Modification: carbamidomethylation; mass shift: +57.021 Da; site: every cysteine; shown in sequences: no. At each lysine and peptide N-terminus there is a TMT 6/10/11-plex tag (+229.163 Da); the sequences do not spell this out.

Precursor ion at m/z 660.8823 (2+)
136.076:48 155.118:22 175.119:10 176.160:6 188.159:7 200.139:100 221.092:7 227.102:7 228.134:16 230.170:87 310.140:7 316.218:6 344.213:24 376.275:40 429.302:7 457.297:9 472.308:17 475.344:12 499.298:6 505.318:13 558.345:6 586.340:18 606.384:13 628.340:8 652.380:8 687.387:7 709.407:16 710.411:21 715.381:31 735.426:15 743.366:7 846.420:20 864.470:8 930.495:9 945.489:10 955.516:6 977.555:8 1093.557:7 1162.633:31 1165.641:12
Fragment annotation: y1 376.275, y2 475.344, y3 606.384, y4 735.426, y5 864.470, y6 977.555, b1 344.213, b2 457.297, b3 586.340, b4 715.381, b5 846.420, b6 945.489, a1 316.218, a2 429.302, a3 558.345, a4 687.387, whole tag 230.170
Suggested sequence: NLEEMVK
How sure: 99%
PTMs: only the fixed ones | Formula: C52[13C]8H103N11[15N]2O17S | Mass error: -1.8 ppm | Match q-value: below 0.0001 | Protein's organism: Drosophila melanogaster | Neutral mass: 1319.750 Da

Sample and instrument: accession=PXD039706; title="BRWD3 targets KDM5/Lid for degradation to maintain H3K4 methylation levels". Sample organism: Drosophila melanogaster. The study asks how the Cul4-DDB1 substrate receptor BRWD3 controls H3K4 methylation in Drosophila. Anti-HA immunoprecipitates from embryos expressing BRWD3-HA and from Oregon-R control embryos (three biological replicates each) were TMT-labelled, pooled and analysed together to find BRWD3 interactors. The sample: material: embryos; time: 18-24 h after egg laying; extract: anti-HA immunoprecipitation; mixed conditions: BRWD3-HA IP and Oregon-R control IP, 3 replicates each. Proteins were cut into peptides with trypsin. Fragmentation by HCD; spectra measured on Orbitrap Fusion.